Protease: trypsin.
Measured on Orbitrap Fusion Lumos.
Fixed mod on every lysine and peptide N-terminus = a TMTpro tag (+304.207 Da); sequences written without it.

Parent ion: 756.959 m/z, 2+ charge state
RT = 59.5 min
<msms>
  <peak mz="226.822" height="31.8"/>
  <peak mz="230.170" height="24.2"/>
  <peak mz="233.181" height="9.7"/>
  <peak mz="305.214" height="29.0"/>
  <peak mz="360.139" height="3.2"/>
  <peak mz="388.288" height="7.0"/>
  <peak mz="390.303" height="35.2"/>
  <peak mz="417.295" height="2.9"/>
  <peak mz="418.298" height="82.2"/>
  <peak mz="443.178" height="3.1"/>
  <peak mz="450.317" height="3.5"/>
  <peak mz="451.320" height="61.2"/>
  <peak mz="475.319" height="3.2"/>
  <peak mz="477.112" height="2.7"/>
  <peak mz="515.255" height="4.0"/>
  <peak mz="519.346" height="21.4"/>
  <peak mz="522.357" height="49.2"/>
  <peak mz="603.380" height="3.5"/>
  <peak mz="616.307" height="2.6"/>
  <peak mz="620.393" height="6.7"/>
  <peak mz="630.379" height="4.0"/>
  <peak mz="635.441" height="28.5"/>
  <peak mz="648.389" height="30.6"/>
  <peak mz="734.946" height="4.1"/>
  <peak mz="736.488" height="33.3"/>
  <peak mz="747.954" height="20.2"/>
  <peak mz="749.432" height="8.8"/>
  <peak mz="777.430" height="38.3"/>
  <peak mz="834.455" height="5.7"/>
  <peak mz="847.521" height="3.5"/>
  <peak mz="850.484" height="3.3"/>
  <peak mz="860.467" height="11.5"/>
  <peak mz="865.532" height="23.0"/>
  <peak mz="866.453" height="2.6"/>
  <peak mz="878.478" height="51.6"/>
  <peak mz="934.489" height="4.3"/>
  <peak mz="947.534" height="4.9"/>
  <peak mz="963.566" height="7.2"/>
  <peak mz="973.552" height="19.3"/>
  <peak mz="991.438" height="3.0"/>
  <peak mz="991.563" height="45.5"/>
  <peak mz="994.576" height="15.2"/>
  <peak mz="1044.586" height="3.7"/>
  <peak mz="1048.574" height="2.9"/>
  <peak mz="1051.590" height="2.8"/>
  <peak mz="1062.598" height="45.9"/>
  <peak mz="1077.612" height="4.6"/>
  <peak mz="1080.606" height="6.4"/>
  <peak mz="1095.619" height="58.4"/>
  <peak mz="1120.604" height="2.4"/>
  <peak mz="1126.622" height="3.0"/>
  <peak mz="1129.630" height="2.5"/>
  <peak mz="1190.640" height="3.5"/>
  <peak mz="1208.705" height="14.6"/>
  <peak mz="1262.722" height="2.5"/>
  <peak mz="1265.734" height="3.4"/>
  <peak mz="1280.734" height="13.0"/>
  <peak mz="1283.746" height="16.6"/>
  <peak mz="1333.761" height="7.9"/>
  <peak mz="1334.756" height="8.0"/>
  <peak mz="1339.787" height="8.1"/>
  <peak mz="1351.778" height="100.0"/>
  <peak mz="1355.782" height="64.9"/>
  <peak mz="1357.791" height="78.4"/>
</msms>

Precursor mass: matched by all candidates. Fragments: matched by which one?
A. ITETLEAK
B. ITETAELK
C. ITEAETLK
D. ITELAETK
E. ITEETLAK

Candidate E, ITEETLAK. A count of matched b and y ions gives 11 for A, 9 for B, 8 for C, 8 for D and 14 for E.

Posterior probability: 99%
Fragment assignments: 305.214 [cleaved tag]; 360.139 [int(TEE)]; 390.303 [a1]; 418.298 [b1]; 451.320 [y1]; 519.346 [b2]; 522.357 [y2]; 620.393 [a3]; 630.379 [b3-H2O]; 635.441 [y3]; 648.389 [b3]; 736.488 [y4]; 747.954 [p-H2O++]; 749.432 [a4]; 777.430 [b4]; 847.521 [y5-H2O]; 850.484 [a5]; 860.467 [b5-H2O]; 865.532 [y5]; 878.478 [b5]; 963.566 [a6]; 973.552 [b6-H2O]; 991.563 [b6]; 994.576 [y6]; 1044.586 [b7-H2O]; 1062.598 [b7]; 1077.612 [y7-H2O]; 1095.619 [y7]